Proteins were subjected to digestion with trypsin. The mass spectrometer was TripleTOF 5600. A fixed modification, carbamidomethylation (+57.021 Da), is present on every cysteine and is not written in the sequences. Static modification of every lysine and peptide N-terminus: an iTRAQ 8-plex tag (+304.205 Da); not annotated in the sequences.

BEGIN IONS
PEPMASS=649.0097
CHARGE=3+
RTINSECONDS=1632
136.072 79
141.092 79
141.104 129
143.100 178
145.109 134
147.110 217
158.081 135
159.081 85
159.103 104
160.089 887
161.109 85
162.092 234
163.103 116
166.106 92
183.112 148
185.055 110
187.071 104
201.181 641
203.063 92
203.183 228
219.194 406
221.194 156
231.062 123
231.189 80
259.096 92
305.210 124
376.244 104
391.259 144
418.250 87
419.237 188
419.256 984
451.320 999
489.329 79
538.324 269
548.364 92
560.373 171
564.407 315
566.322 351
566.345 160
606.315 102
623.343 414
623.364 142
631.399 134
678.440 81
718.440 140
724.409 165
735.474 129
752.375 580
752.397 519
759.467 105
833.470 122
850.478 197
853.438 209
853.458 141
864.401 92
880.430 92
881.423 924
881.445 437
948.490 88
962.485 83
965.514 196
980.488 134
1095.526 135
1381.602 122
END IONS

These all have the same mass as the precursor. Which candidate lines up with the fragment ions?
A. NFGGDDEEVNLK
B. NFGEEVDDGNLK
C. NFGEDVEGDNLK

Choice B (NFGEEVDDGNLK). Matched b and y ions per candidate: 7 for A, 14 for B and 10 for C.

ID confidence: 99%
Fragment ions: y1 = 451.320, b1 = 419.256, b5 = 881.423, b4 = 752.397, b3 = 623.343, b2 = 566.322, y2 = 564.407, a2 = 538.324, a5 = 853.438, y5 = 850.478, y6 = 965.514, a1 = 391.259, y4-NH3 = 718.440, b7 = 1095.526, b6 = 980.488, y4 = 735.474, intact tag = 305.210, DD internal = 231.062, y5-NH3 = 833.470, b10 = 1381.602, GE internal = 187.071, b3-NH3 = 606.315, b5-NH3 = 864.401, y6-NH3 = 948.490, b6-H2O = 962.485, y3 = 678.440